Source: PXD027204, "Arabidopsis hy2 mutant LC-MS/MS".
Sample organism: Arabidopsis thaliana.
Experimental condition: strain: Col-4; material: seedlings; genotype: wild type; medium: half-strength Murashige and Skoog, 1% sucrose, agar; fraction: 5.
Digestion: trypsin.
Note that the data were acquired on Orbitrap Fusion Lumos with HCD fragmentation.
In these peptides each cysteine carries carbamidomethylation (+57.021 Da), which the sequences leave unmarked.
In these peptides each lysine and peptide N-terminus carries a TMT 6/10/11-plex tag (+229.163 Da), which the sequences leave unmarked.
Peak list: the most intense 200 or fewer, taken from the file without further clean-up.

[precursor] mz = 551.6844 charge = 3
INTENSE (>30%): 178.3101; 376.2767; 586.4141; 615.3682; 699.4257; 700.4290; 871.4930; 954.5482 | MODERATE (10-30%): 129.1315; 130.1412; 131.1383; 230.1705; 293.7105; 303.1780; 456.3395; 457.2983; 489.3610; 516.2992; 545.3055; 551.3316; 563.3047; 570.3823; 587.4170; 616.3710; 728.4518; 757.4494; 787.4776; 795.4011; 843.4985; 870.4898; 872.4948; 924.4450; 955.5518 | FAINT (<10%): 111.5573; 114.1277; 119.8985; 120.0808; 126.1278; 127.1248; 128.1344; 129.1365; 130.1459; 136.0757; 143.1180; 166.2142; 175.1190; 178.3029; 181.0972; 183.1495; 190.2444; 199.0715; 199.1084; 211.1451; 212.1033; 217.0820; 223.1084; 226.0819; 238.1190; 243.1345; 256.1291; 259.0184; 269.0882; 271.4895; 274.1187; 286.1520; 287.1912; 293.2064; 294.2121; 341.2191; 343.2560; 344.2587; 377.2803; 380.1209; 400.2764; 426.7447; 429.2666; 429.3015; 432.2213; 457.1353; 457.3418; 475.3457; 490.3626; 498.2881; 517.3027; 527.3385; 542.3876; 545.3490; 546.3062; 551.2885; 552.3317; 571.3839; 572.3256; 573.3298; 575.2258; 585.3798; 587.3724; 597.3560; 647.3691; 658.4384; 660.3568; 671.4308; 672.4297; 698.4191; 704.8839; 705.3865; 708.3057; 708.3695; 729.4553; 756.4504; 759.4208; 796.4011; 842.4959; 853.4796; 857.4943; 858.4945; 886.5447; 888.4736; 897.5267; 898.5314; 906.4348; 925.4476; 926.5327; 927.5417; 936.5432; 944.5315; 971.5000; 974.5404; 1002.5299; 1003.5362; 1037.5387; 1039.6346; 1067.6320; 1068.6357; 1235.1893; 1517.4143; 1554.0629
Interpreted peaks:
y1 +K: 376.2767
y2 +I: 489.3610
y3 +P: 586.4141
y3(2+): 293.7105
b1 +G: 287.1912
b2 +L: 400.2764
b3 +G: 457.2983
b4 +L: 570.3823
b5 +E: 699.4257
b7 +PT: 897.5267
b8 +G: 954.5482
b9 +I: 1067.6320
b8-18: 936.5432
a3: 429.3015
a4: 542.3876
a5: 671.4308
a9: 1039.6346
int. PTG-18: 238.1190
int. PTG: 256.1291
intact tag: 230.1705
reporter ion: 126.1278
reporter ion: 127.1248
reporter ion: 128.1344
reporter ion: 129.1315
reporter ion: 129.1365
reporter ion: 130.1412
reporter ion: 130.1459
reporter ion: 131.1383
y3(2+) iso1: 294.2121
y1 iso1: 377.2803
y2 iso1: 490.3626
b4 iso1: 571.3839
y3 iso1: 587.4170
a5 iso1: 672.4297
b5 iso1: 700.4290
b7 iso1: 898.5314
b8 iso1: 955.5518
b9 iso1: 1068.6357
Candidates, best first:
#1 GLGLEPTGIPIK, secure, 99%
Modified residues: only the fixed ones; Theoretical neutral mass: 1652.0278 Da; Precursor mass error: +2.1 ppm; Backbone bonds with an ion: 10 of 11; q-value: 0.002; Neutral mass: 1652.031 Da; Residues whose order the peaks leave open: P6-T7
Probable second peptide in the scan: QASVLESYLEQR (3+), giving y1 175.1190, y2 303.1780, b2 429.2666, y3 432.2213, b3 516.2992, y4 545.3055, b4 615.3682, y5 708.3695, b5 728.4518, y6 795.4011, b6 857.4943, y7 924.4450, b7 944.5315